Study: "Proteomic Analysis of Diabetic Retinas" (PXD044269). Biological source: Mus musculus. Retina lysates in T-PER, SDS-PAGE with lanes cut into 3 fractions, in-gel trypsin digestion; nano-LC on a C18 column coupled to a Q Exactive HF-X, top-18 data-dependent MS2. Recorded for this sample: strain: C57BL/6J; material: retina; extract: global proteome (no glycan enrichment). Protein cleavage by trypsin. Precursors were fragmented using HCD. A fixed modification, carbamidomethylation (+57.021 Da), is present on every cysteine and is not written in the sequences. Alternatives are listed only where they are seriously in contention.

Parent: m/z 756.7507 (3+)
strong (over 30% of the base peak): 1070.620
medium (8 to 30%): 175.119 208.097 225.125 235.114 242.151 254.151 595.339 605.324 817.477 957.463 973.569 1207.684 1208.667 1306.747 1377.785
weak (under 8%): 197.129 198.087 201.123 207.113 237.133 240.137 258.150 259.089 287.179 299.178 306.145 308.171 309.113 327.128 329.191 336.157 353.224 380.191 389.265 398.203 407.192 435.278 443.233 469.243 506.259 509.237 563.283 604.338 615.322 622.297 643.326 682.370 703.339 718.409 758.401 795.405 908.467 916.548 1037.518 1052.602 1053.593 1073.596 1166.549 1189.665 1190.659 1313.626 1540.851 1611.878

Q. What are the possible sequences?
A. LQGTGVTAYAVHPGVVLSEITR
Assignment confidence: 99%

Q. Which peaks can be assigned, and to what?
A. 175.119 y1 | 201.123 internal-VT | 225.125 b2-NH3 | 237.133 internal-VH | 242.151 b2 | 254.151 internal-PGV | 306.145 internal-AYA | 308.171 internal-AVH | 336.157 internal-TAY | 407.192 internal-TAYA | 595.339 y11-H2O++ | 604.338 y11++ | 605.324 y5 | 718.409 y6 | 817.477 y7 | 916.548 y8 | 973.569 y9 | 1052.602 y10-H2O | 1053.593 y10-NH3 | 1070.620 y10 | 1189.665 y11-H2O | 1190.659 y11-NH3 | 1207.684 y11 | 1306.747 y12 | 1377.785 y13 | 1540.851 y14 | 1611.878 y15

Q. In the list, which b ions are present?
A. b2.

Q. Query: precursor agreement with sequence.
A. The calculated m/z comes out at 756.7497, for an error of +1.3 ppm.

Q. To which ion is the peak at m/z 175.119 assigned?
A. Ion y1 is the peak at m/z 175.119: the last residue (R), charge 1+.

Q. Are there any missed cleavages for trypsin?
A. Zero.